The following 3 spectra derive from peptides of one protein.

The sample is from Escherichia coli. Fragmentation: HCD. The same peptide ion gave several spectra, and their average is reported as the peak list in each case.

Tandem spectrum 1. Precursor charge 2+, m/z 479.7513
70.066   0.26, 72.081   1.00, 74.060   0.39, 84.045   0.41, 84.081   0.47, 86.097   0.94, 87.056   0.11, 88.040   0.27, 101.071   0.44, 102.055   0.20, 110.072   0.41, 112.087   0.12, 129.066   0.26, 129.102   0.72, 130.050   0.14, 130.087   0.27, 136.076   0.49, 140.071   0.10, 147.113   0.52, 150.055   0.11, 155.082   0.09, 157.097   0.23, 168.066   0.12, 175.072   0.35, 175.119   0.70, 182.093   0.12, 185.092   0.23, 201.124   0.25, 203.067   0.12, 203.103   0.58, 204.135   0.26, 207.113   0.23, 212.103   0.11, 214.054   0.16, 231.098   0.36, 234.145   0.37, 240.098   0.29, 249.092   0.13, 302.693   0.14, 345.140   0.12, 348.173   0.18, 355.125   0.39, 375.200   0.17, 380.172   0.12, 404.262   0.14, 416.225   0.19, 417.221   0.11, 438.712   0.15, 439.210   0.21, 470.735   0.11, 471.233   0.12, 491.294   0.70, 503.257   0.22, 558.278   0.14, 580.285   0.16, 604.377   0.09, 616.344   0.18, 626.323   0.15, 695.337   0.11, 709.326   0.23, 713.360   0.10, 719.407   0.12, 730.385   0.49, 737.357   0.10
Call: E(-18.01)QDISTKR - very high, 99%
Peak identities:
mz,ion
175.119,y1
404.262,y3
491.294,y4
604.377,y5
302.693,y5++
719.407,y6
240.098,b2
355.125,b3
84.045,a1
212.103,a2
74.060,imm T
84.081,imm K-NH3
86.097,imm L/I
88.040,imm D
101.071,imm Q
112.087,imm R-NH3

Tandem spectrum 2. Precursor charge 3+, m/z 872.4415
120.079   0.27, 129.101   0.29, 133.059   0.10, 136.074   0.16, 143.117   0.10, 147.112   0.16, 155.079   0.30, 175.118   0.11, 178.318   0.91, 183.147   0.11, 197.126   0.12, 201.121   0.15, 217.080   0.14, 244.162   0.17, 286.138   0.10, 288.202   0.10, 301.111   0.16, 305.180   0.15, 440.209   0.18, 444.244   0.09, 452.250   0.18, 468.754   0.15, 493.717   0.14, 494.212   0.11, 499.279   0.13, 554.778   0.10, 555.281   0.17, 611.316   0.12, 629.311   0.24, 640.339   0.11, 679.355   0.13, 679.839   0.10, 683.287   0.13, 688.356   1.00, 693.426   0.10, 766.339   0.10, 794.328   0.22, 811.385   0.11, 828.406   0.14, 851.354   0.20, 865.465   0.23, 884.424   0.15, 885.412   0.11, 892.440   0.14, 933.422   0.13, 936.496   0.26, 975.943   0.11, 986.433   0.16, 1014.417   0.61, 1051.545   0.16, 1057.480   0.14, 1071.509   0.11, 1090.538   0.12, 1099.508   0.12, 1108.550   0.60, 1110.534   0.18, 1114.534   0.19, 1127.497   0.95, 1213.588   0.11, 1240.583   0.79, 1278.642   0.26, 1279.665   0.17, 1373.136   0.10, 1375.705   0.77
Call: DQGLNEHGYIIPGLGDAGDKIFGTK - very high, 99%
Peak identities:
mz,ion
147.112,y1
305.180,y3
452.250,y4
693.426,y6
865.465,y8
936.496,y9
468.754,y9++
1051.545,y10
1108.550,y11
554.778,y11++
611.316,y12++
1278.642,y13
1375.705,y14
688.356,y14++
301.111,b3
794.328,b7
851.354,b8
1014.417,b9
1127.497,b10
1240.583,b11
129.101,y1-H2O
1090.538,y11-H2O
679.355,y14-H2O++
679.839,y14-NH3++
766.339,a7
986.433,a9
1099.508,a10
155.079,internal PG
286.138,internal LGD
440.209,internal PGLGD
120.079,imm F
136.074,imm Y
1279.665,y13 M+1

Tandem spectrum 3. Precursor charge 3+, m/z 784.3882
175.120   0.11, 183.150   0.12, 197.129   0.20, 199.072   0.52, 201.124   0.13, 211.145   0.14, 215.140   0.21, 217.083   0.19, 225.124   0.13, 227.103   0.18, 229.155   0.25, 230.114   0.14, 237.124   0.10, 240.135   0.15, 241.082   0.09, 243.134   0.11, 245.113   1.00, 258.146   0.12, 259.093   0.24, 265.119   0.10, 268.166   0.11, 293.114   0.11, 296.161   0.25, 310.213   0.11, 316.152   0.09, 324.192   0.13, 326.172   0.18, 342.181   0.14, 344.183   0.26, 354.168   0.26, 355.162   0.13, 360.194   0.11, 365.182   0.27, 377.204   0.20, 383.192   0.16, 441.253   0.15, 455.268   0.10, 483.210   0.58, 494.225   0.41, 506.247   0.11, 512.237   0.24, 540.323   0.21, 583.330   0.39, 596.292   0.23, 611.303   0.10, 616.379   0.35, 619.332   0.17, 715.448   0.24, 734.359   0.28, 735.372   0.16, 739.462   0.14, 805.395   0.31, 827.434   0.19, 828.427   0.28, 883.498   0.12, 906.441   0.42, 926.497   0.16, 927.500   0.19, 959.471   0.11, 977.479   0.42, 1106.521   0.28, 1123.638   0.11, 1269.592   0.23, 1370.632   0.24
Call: E(-18.01)LASEVGSLLTYEATADLETEK - very high, 99%
Peak identities:
mz,ion
377.204,y3
506.247,y4
619.332,y5
734.359,y6
805.395,y7
906.441,y8
977.479,y9
1106.521,y10
1269.592,y11
1370.632,y12
225.124,b2
296.161,b3
383.192,b4
512.237,b5
611.303,b6
258.146,y2-H2O
245.113,y4-NH3++
959.471,y9-H2O
365.182,b4-H2O
494.225,b5-H2O
197.129,a2
268.166,a3
199.072,internal SE-H2O
201.124,internal SL
215.140,internal LT
217.083,internal SE
237.124,internal TY-CO
243.134,internal LE
265.119,internal TY
293.114,internal YE
316.152,internal SEV
326.172,internal LET-H2O
344.183,internal LET
735.372,y6 M+1

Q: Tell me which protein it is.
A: Uracil phosphoribosyltransferase (upp, P0A8F0).

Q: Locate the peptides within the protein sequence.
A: EQDISTKR (20-27), ELASEVGSLLTYEATADLETEK (30-51), DQGLNEHGYIIPGLGDAGDKIFGTK (184-208).

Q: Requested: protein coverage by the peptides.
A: 55 of 208 residues (26%).